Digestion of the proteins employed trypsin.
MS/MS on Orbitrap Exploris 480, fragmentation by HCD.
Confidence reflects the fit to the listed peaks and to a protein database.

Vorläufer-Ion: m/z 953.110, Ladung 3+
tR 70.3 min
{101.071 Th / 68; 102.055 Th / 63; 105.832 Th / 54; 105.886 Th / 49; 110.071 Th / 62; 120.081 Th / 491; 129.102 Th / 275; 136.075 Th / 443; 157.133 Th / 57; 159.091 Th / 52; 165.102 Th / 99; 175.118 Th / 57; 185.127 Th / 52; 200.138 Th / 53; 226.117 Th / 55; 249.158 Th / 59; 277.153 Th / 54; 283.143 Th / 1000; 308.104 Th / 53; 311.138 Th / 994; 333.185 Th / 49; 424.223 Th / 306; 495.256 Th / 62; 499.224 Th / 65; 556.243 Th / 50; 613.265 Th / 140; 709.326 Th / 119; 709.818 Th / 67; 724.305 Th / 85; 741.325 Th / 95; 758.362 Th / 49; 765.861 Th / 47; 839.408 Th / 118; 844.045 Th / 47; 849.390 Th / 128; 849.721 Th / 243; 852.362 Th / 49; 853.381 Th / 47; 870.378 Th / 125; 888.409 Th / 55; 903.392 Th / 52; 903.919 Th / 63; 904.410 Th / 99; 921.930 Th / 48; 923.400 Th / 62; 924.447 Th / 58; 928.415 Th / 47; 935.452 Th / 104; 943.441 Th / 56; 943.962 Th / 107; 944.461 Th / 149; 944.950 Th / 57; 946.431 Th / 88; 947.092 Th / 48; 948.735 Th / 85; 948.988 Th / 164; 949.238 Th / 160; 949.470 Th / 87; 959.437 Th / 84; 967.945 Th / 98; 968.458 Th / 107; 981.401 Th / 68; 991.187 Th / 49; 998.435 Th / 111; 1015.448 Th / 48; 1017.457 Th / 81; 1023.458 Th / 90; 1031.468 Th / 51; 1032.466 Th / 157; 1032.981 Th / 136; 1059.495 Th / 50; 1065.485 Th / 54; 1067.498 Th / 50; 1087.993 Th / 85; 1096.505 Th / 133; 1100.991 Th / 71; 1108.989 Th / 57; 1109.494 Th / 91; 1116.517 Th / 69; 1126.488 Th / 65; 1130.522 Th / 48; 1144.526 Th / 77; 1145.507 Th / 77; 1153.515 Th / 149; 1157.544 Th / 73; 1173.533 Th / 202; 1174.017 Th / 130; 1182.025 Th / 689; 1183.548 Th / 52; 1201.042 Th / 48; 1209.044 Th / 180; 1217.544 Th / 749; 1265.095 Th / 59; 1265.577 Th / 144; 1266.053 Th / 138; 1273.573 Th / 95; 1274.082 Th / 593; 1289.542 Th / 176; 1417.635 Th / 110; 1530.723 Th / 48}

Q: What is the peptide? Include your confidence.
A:
- FYLAGNQEQEFLKYQQEQGGHQSQ, probability 0.99

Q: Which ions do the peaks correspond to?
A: 283.143 = a2, 311.138 = b2, 1217.544 = y21++, 1182.025 = y20++, 1274.082 = y22++, 120.081 = immonium F, 136.075 = immonium Y, 424.223 = b3, 1173.533 = y20-NH3++, 1209.044 = y21-NH3++, 1289.542 = y11, 1032.466 = y17++, 1153.515 = y19++, 1265.577 = y22-NH3++, 613.265 = y6, 1096.505 = y18++, 870.378 = y8, 709.326 = y12++, 839.408 = y14++, 998.435 = y9, 1417.635 = y12, 967.945 = y16++, 741.325 = y7, 1023.458 = y17-H2O++, 724.305 = y7-NH3, 1087.993 = y18-NH3++, 959.437 = y16-NH3++, 1144.526 = y19-H2O++, 101.071 = immonium Q, 981.401 = y9-NH3, 499.224 = y4, 1126.488 = y10, 102.055 = immonium E, 903.919 = y15++, 110.071 = immonium H, 495.256 = b4, 249.158 = internal-YL-CO, 1265.095 = y22-H2O++, 157.133 = internal-LA-CO, 277.153 = internal-YL, 185.127 = internal-LA, 556.243 = y5, 852.362 = y8-H2O, 947.092 = prec-H2O+++, 1530.723 = y13, 921.930 = b15-NH3++, 765.861 = y13++

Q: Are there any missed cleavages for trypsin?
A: Missed sites: 1, after K13.

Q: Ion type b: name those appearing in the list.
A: b2, b3 and b4.